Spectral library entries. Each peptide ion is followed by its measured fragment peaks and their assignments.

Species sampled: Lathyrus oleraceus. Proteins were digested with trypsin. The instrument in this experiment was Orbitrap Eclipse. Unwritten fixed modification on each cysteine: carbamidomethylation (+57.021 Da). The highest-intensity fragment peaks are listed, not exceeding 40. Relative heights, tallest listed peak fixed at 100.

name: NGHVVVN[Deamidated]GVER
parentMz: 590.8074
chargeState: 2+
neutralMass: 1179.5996
mz: [110.0708, 175.1188, 195.0876, 209.1395, 237.1346, 264.1090, 274.0935, 281.1357, 291.1201, 292.1042, 294.1561, 309.1306, 318.1925, 336.2031, 363.1772, 380.2041, 391.1724, 408.1991, 460.2515, 479.2727, 490.2408, 505.2750, 507.2672, 516.2668, 533.7856, 538.7778, 558.2516, 564.7751, 573.2885, 573.7802, 575.2783, 581.8007, 582.2932, 606.3356, 657.3210, 674.3459, 721.3612, 773.4132, 872.4811, 882.4652]
int: [27, 11, 5, 12, 15, 3, 4, 4, 19, 13, 4, 68, 3, 4, 2, 8, 8, 33, 51, 3, 5, 36, 18, 5, 5, 5, 5, 5, 6, 3, 50, 7, 12, 6, 2, 53, 2, 100, 70, 3]
ion: ["imm H", "y1+", "int(GH)", "int(HV-CO)", "int(HV)", null, null, "a3+", "b3-H2O+", "b3-NH3+", "int(GHV)", "b3+", null, "int(HVV)", null, "a4+", "b4-NH3+", "b4+", "y4+", "a5+", "b5-NH3+", "y9++", "b5+", null, "y10++", null, "y5-NH3+", null, null, null, "y5+", "precursor-H2O++", "precursor-NH3++", "b6+", "y6-NH3+", "y6+", "b7+", "y7+", "y8+", null]
ID confidence: 99%

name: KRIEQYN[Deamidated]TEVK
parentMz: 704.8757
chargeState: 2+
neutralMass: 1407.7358
mz: [129.1020, 130.0860, 147.1128, 221.1031, 228.1714, 232.1405, 246.1818, 249.0987, 267.1089, 467.2473, 476.2726, 508.7666, 517.7727, 527.3301, 568.2965, 569.2845, 573.2875, 582.2930, 613.4210, 617.3226, 617.8283, 628.1222, 631.8251, 634.2086, 640.8289, 655.3907, 663.8117, 687.2884, 695.8729, 696.3657, 827.3684, 914.4014, 933.4811, 1028.4401, 1034.5303, 1135.5795, 1142.4863, 1163.5754, 1234.6438, 1262.6423]
int: [37, 30, 44, 8, 8, 18, 60, 15, 20, 10, 29, 14, 11, 12, 15, 9, 27, 59, 13, 10, 11, 17, 24, 10, 9, 14, 8, 12, 31, 31, 44, 15, 63, 15, 11, 16, 27, 100, 14, 29]
ion: ["y1-H2O+", "y1-NH3+", "y1+", null, "y2-H2O+", null, "y2+", null, null, "b7++", "y4+", "b8-H2O++", "b8++", "b4+", null, null, "y5-H2O+", "b9++", null, null, null, null, "b10++", null, "y10++", "b5+", null, null, "precursor-H2O++", "precursor-NH3++", null, null, "b7+", null, "b8+", "a9+", null, "b9+", "a10+", "b10+"]
ID confidence: 98%

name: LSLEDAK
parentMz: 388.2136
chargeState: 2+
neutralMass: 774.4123
mz: [72.0806, 84.0806, 86.0962, 101.0708, 120.0807, 125.1071, 129.1020, 130.0860, 136.0756, 147.1128, 155.1178, 173.1285, 175.1190, 183.1130, 199.1079, 200.1393, 201.1234, 215.1390, 218.1501, 243.1340, 244.1659, 245.0773, 280.6727, 333.1770, 337.2154, 358.1613, 401.2121, 444.2089, 445.1930, 462.2195, 549.3143, 560.3372, 575.3031, 587.3322, 588.3323, 612.3986, 644.3239, 662.3346, 673.4210, 678.3560]
int: [4, 18, 100, 5, 10, 5, 26, 9, 9, 17, 5, 35, 6, 4, 6, 5, 20, 5, 39, 5, 11, 3, 5, 22, 3, 10, 4, 8, 7, 15, 8, 8, 22, 3, 10, 4, 4, 43, 6, 8]
ion: [null, "imm K-NH3", "imm L/I", null, null, null, "y1-H2O+", "y1-NH3+", null, "y1+", null, "a2+", null, "b2-H2O+", null, "y2-H2O+", "b2+", "int(LE-CO)", "y2+", "int(LE)", null, "int(ED)", null, "y3+", null, "int(LED)", null, "y4-H2O+", "y4-NH3+", "y4+", null, null, "y5+", null, null, null, "y6-H2O+", "y6+", null, null]
ID confidence: 90%